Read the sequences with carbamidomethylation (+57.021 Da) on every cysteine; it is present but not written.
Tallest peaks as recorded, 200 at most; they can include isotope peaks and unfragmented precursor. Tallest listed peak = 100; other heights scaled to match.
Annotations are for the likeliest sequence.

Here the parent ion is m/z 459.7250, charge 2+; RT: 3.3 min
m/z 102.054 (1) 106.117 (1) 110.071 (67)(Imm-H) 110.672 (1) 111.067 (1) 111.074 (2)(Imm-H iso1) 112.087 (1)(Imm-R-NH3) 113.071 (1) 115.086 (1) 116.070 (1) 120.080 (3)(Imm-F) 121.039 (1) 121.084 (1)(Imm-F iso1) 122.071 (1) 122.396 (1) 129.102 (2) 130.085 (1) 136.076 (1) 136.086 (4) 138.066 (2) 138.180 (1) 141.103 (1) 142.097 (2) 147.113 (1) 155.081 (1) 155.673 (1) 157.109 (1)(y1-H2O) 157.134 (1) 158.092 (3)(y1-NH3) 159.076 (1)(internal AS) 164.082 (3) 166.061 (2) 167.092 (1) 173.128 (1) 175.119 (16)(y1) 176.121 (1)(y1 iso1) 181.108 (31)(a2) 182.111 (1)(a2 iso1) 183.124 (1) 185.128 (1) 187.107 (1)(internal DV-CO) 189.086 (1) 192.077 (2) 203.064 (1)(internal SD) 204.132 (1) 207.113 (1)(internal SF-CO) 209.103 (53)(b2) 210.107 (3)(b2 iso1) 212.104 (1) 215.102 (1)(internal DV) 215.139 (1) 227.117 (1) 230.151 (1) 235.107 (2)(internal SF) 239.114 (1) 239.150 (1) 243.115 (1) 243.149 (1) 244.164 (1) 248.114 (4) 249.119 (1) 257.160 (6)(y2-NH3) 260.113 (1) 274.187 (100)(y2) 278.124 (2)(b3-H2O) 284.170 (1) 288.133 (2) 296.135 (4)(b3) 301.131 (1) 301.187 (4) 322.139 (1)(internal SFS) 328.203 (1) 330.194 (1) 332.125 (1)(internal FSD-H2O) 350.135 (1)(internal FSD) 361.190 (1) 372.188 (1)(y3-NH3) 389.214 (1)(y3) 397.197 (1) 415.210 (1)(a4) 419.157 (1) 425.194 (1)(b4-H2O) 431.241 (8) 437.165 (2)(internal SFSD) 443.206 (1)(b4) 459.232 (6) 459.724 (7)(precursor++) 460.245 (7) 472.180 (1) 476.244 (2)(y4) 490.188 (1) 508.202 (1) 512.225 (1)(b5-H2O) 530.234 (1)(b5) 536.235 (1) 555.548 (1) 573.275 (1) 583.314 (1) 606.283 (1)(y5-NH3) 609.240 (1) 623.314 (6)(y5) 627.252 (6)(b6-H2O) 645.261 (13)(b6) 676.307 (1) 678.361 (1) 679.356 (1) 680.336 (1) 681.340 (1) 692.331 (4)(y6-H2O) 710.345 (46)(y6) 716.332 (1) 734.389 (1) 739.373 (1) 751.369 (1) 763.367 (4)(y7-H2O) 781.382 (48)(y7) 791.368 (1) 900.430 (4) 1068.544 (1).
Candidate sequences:
1) HASFSDVR | 0.99
Formula: C39H59N13O13 | Error: -0.1 ppm | Observed mass: 917.435 Da | Order not shown by the fragments: none

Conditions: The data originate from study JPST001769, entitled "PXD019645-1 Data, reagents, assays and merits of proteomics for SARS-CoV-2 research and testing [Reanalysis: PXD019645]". For digestion, trypsin was used. Instrument = Orbitrap Fusion Lumos.